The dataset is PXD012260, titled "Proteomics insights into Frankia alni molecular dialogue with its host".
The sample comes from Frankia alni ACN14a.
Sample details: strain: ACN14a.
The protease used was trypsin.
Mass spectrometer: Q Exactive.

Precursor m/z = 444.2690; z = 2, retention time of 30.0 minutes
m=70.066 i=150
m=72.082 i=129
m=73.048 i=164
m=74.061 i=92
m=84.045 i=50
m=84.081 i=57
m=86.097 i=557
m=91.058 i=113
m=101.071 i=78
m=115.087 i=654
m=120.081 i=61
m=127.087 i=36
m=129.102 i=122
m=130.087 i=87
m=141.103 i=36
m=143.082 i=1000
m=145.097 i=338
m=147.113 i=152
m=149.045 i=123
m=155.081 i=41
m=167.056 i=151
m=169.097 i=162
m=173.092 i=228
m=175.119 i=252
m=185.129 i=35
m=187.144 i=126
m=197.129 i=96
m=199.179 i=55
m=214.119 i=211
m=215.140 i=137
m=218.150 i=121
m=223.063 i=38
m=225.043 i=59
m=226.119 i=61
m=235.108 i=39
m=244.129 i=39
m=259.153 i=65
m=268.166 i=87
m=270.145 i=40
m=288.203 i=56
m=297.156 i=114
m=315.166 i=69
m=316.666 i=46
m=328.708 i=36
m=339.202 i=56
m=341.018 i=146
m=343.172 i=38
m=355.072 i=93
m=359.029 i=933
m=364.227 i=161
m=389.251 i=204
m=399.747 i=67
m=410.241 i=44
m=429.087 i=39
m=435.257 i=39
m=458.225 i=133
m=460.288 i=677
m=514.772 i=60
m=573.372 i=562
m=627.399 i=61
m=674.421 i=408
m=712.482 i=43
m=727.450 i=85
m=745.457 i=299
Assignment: AAATLATLR (secure)
Modifications: none
Chemical formula: C38H70N12O12
Precursor mass error: -0.2 ppm
Intensity explained: 63%
Bond coverage: 7 of 8
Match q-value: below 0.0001
Species: Frankia alni
Order not fixed by the main ion series: none
Labelled peaks:
T immonium	74.061
L/I immonium	86.097
a2	115.087
b2	143.082
AT-CO internal	145.097
AT-H2O internal	155.081
AT internal	173.092
y1	175.119
LA internal	185.129
TL-CO internal	187.144
TL-H2O internal	197.129
b3	214.119
TL internal	215.140
AAT-H2O internal	226.119
AAT internal	244.129
y2	288.203
b4-H2O	297.156
b4	315.166
y6-H2O(2+)	328.708
y7-H2O(2+)	364.227
y3	389.251
y8-H2O(2+)	399.747
b5-H2O	410.241
y4	460.288
y5	573.372
y6	674.421
y7-H2O	727.450
y7	745.457